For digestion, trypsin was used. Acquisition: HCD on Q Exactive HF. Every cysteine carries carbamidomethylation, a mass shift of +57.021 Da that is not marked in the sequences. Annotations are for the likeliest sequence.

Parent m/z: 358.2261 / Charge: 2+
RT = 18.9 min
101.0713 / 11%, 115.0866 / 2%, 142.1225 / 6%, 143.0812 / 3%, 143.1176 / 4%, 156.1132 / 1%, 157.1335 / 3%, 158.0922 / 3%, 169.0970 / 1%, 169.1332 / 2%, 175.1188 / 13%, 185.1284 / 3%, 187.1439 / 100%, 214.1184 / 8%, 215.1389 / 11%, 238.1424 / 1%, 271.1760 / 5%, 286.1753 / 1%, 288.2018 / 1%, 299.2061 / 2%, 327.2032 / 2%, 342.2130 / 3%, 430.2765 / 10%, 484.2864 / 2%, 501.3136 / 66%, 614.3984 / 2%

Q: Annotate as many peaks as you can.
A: 115.09 -> AA-CO internal, 143.08 -> AA internal, 157.13 -> IA-CO internal, 158.09 -> y1-NH3, 175.12 -> y1, 185.13 -> IA internal, 187.14 -> a2, 214.12 -> AAA internal, 215.14 -> b2, 271.18 -> y2-NH3, 286.18 -> b3, 288.20 -> y2, 327.20 -> IAAA internal, 342.21 -> y3-NH3, 430.28 -> y4, 484.29 -> y5-NH3, 501.31 -> y5, 614.40 -> y6

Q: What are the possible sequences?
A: TIAAAIR (99%)

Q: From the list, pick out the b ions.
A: b2 and b3.

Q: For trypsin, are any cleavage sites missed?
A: None present.

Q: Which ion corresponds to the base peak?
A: The ion a2 accounts for m/z 187.1439: the first 2 residues (TI), charge 1+, minus CO.